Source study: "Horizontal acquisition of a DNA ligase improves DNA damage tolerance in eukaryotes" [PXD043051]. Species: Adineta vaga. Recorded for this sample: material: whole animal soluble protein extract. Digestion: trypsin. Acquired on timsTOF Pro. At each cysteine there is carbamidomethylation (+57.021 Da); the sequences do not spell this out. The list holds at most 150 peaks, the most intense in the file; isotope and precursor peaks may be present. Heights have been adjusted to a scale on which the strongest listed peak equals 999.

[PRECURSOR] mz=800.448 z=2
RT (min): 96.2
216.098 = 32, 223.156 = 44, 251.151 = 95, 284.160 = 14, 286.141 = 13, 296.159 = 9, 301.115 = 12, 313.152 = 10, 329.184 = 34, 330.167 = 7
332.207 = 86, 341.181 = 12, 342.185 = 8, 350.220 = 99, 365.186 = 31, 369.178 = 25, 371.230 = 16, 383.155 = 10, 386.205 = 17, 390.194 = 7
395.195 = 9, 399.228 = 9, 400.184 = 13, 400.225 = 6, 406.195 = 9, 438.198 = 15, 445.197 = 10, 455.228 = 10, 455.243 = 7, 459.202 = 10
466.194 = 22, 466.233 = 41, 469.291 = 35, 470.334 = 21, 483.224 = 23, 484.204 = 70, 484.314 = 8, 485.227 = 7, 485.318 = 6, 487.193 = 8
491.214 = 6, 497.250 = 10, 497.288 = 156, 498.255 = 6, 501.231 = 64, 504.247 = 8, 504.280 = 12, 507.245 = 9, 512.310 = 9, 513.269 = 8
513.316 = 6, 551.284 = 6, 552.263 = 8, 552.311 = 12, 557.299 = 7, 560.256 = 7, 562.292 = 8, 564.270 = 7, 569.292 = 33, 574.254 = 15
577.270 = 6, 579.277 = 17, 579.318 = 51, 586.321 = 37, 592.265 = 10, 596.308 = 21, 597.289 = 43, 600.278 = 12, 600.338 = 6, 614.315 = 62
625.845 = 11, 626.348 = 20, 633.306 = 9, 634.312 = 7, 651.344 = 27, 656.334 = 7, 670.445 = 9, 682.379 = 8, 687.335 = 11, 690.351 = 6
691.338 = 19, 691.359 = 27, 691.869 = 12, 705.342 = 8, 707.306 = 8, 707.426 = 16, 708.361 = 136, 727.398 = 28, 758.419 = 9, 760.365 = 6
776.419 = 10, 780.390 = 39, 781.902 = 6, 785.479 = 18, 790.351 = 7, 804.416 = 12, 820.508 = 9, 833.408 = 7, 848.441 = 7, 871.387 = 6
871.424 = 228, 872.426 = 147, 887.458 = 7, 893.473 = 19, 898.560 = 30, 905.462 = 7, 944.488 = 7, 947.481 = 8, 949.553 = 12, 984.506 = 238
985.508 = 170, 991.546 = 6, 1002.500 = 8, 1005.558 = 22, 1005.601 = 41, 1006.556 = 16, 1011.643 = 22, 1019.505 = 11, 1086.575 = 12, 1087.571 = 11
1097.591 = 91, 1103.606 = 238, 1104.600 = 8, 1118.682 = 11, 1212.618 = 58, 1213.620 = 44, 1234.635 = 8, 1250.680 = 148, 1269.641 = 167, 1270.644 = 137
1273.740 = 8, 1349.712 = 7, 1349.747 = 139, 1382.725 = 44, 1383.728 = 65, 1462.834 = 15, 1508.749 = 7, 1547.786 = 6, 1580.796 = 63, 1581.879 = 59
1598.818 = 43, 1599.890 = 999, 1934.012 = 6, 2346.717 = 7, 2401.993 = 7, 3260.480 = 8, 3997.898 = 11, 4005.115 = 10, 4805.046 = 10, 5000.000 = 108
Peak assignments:
mz,ion
504.280,y4
651.344,y5
780.390,y6
893.473,y7
1103.606,y9
552.311,y9 2+
1250.680,y10
625.845,y10 2+
1349.747,y11
1462.834,y12
251.151,b2
350.220,b3
497.288,b4
707.426,b6
820.508,b7
949.553,b8
1086.575,y9-NH3
332.207,b3-H2O
223.156,a2
469.291,a4
1599.890,parent
330.167,int. LTD
600.338,int. PLLEF
1087.571,y9-NH3 isotope
1104.600,y9 isotope
Sequence: HLVFPLLEFLTDR (99%)
Modifications: none
Measured neutral mass: 1598.881 Da